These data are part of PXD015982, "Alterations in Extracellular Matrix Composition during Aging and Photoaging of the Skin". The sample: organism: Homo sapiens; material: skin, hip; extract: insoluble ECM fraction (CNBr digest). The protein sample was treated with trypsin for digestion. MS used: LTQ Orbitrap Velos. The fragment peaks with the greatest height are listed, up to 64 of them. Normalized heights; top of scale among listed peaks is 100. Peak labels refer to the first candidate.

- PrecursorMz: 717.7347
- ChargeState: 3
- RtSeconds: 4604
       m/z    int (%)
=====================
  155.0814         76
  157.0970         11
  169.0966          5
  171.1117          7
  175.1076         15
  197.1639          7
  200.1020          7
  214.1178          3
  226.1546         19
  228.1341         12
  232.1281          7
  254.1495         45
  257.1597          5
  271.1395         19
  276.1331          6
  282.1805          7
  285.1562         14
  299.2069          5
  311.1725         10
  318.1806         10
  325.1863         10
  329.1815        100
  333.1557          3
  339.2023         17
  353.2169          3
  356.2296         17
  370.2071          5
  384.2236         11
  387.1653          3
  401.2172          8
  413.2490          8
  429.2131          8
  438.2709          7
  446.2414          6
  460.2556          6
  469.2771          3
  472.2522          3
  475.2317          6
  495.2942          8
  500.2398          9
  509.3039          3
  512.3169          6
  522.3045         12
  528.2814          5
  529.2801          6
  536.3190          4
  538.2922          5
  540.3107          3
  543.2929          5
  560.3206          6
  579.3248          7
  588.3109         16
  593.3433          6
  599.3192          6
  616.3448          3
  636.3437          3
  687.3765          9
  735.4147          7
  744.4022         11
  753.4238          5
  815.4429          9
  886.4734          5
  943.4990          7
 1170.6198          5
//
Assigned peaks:
y2 +VG: 175.1076
y3 +G: 232.1281
y4 +P: 329.1815
b3 +AAQ: 271.1395
b5 +FG: 475.2317
b6 +L: 588.3109
b7 +V: 687.3765
b8 +G: 744.4022
b9 +A: 815.4429
b10 +A: 886.4734
b11 +G: 943.4990
b14 +LGG: 1170.6198
y2-H2O: 157.0970
y3-H2O: 214.1178
y4-H2O: 311.1725
a6: 560.3206
int GAA: 200.1020
int VGA: 228.1341
int GVP: 254.1495
int GLGG: 285.1562
int FGL: 318.1806
int QFG: 333.1557
int VPGV: 353.2169
int QFGL: 446.2414
Candidate: AAQFGLVGAAGLGGLGVGGLGVPGVG
Est. probability: 90%
Modified residues: none
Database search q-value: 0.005
Measured neutral mass: 2150.182 Da
Cleavage: one end was not made by the enzyme
Order not fixed by the main ion series: A1-Q3, F4-G5, L12-G14, L15-V22, V25-G26